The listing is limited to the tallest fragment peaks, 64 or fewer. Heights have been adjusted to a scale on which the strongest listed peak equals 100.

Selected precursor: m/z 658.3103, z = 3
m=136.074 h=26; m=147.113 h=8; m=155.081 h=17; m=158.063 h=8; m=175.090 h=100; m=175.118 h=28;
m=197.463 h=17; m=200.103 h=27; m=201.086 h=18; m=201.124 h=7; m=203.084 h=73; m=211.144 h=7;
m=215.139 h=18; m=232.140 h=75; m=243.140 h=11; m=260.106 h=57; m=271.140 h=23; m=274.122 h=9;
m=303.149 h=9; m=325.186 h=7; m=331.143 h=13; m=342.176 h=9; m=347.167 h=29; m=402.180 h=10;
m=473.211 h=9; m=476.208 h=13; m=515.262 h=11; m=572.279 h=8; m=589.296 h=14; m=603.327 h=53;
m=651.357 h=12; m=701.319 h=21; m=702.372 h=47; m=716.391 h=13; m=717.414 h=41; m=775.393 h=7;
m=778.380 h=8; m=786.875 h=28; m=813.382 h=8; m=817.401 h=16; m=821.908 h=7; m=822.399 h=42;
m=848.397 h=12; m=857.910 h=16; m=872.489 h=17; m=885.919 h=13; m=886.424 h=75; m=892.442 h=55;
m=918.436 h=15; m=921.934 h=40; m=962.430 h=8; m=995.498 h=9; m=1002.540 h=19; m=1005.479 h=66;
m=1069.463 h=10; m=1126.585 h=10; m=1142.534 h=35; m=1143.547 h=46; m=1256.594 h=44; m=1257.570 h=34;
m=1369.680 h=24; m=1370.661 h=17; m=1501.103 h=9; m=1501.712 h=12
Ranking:
#1 MAGAAAMLNHSTDLLEN(deam)GR [99%]
Modified residues: deamidation on N17; Formula: C80H133N25O29S2; Precursor mass error: -2.6 ppm; Bonds covered: 17 of 18; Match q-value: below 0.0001; Taxon: Sordaria macrospora
Assignments: 175.090 -> a2, 175.118 -> y1, 200.103 -> internal-AGA, 203.084 -> b2, 232.140 -> y2, 260.106 -> b3, 271.140 -> internal-AGAA, 274.122 -> internal-AAM, 303.149 -> a4, 331.143 -> b4, 347.167 -> y3, 402.180 -> b5, 473.211 -> b6, 476.208 -> y4, 589.296 -> y5, 702.372 -> y6, 813.382 -> b9-H2O, 817.401 -> y7, 848.397 -> y16-H2O 2+, 885.919 -> y17 2+, 918.436 -> y8, 1005.479 -> y9, 1142.534 -> y10, 1143.547 -> y10 13C, 1256.594 -> y11, 1369.680 -> y12

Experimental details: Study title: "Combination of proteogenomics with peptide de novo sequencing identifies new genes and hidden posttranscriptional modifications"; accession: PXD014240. This sample is of Sordaria macrospora origin. The proteins were cleaved with trypsin.